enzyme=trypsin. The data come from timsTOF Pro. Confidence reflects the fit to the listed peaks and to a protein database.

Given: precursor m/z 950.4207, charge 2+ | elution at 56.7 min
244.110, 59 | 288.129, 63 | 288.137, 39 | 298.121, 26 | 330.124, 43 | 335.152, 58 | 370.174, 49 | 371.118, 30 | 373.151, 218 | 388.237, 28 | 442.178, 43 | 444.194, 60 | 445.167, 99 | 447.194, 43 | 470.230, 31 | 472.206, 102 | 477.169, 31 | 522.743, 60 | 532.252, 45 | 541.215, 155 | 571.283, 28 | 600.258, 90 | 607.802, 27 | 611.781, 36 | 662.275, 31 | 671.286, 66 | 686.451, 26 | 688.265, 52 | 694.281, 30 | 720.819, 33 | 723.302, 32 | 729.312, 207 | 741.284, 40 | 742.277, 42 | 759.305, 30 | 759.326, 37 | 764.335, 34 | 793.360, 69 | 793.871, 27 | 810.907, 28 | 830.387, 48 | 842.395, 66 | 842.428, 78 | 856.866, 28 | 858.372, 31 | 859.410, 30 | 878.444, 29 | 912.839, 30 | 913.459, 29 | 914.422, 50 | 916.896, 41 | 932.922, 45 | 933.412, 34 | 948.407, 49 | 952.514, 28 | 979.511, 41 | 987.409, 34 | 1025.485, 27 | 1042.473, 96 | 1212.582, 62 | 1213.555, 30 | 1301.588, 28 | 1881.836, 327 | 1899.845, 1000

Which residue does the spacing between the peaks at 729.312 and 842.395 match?
The residue matching the gap of 113.083 is leucine or isoleucine (L/I), residue mass 113.084.

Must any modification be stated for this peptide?
Yes, the peptide carries carbamidomethylation on C14.

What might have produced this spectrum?
EWGWEAVEALEQHC[+57.0215]R
Confidence: 99%

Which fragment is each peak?
m/z 335.152: y2
m/z 472.206: y3
m/z 600.258: y4
m/z 729.312: y5
m/z 842.395: y6
m/z 1042.473: y8
m/z 571.283: y9++
m/z 1212.582: y10
m/z 373.151: b3
m/z 688.265: b5
m/z 759.305: b6
m/z 858.372: b7
m/z 987.409: b8
m/z 298.121: b2-H2O
m/z 541.215: b4-H2O
m/z 288.137: a2
m/z 830.387: a7
m/z 1899.845: precursor

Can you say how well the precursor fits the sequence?
The calculated m/z is 950.4258, so the error is -5.3 ppm.

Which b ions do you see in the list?
b3, b5, b6, b7 and b8.

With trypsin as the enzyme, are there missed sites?
No missed cleavages.